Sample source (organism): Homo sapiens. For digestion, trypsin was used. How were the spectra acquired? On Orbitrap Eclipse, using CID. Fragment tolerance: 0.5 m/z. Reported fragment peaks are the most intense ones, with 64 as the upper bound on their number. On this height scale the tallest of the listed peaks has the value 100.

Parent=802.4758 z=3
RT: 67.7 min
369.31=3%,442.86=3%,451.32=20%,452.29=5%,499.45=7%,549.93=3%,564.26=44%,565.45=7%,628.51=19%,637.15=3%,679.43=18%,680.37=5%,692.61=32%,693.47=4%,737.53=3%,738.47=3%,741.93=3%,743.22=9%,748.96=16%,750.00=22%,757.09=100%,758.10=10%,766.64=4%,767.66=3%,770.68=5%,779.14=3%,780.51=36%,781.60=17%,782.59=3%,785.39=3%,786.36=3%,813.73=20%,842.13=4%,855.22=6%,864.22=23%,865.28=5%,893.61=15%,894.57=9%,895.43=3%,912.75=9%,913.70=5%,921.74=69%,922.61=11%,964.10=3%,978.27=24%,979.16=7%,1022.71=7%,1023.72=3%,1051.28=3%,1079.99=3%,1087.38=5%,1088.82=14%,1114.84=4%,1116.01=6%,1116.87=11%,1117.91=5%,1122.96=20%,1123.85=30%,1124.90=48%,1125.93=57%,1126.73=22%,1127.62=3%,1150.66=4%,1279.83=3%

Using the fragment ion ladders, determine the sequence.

Converting the precursor at m/z 802.4758 (3+) to neutral mass gives 2404.406 Da.

y ladder as read from the C-terminus, with water plus a proton (19.018) as the base:
y1 451.32: +432.30 = K(+304.21)
y2 564.26: +112.94 = L/I
y3 679.43: +115.17 = D
y4 780.51: +101.08 = T
y5 893.61: +113.10 = L/I
y6 1022.71: +129.10 = E
y7 1150.66: +127.95 = Q
y8 1279.83: +129.17 = E
From the last y ion up to MH+: 1125.58 = a gap of unknown composition

Partial sequence: {1125.58}EQELTDLK(+304.21). Leu and Ile weigh the same, so both are written L.

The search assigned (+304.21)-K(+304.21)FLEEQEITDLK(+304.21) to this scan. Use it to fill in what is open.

(+304.21)-K(+304.21)FLE weighs 1125.704, for the gap of 1125.58.
The peptide's calculated mass is 2404.404 Da.

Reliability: 99%
Fragment assignments:
* 451.32 = y1
* 564.26 = y2
* 679.43 = y3
* 780.51 = y4
* 893.61 = y5
* 1022.71 = y6
* 1150.66 = y7
* 1279.83 = y8
* 737.53 = b1
* 369.31 = b1^2
* 442.86 = b2^2
* 499.45 = b3^2
* 628.51 = b5^2
* 692.61 = b6^2
* 757.09 = b7^2
* 813.73 = b8^2
* 864.22 = b9^2
* 921.74 = b10^2
* 978.27 = b11^2
* 912.75 = b10-18^2
* 452.29 = y1 13C
* 565.45 = y2 13C
* 680.37 = y3 13C
* 781.60 = y4 13C
* 894.57 = y5 13C
* 1023.72 = y6 13C